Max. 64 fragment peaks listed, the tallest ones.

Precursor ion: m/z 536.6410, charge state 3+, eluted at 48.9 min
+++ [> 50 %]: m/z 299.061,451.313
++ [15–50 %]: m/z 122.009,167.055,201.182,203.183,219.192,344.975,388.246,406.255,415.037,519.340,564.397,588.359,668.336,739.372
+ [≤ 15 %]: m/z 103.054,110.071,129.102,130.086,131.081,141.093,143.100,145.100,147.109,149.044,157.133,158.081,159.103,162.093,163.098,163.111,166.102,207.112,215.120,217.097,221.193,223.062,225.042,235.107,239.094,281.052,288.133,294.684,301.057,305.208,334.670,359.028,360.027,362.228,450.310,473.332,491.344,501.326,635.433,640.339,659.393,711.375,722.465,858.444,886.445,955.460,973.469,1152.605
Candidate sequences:
1. [iTRAQ8plex]-TLC[Methylthio]AFSALK[iTRAQ8plex] (99%)
Molecular formula: C58[13C]14H122N16[15N]2O18S2
Monoisotopic mass: 1606.9036 Da
Precursor error: -1.5 ppm
Bonds covered: 8 of 8
Protein: Tissue-type plasminogen activator (Plat, A0A0V1JRY1)
Location: 224-232
Annotation: 305.208 tag ion | 406.255 b1 | 451.313 y1 | 491.344 a2 | 501.326 b2-H2O | 519.340 b2 | 564.397 y2 | 635.433 y3 | 640.339 a3 | 668.336 b3 | 711.375 a4 | 722.465 y4 | 739.372 b4 | 858.444 a5 | 886.445 b5 | 955.460 b6-H2O | 973.469 b6

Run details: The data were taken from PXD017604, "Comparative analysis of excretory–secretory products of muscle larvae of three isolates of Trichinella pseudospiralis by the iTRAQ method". Sample from Trichinella pseudospiralis. Sample conditions: material: excretory-secretory products of muscle larvae; time: muscle larva stage; isolates mixed: USA, Australia, Russia (2 channels each). The digesting enzyme was trypsin. Instrument | Q Exactive.